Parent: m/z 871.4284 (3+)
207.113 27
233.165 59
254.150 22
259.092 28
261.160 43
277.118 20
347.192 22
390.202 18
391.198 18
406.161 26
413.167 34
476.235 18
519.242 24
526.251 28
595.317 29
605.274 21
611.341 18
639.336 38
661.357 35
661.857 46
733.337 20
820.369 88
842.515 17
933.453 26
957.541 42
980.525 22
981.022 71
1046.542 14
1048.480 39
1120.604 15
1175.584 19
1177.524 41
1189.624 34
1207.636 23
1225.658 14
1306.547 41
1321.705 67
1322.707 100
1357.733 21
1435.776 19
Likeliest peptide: SFGVKPILDYSVEEDISQEEAEK
Certainty: almost certain
Theoretical neutral mass: 2611.2541 Da
Bonds covered: 13 of 22
From protein: Proline dehydrogenase (PSYICH_LOCUS14308, A0A9P0D8L2)
Position in protein: 148-170
Neutral mass: 2611.263 Da
Assigned peaks: 820.369 (y7); 957.541 (b9); 1177.524 (y10); 1048.480 (y9); 1189.624 (b11-H2O); 595.317 (b11-H2O²⁺); 207.113 (a2); 933.453 (y8); 1207.636 (b11); 347.192 (y3); 605.274 (y5); 733.337 (y6); 391.198 (b4); 476.235 (y4); 842.515 (b8); 1120.604 (b10)

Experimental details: The sample was prepared from Psylliodes chrysocephalus. Sample details: material: whole body, adult females (pool of 4). Enzyme: trypsin. Mass spectrometer: Q Exactive. Fragmentation method: HCD.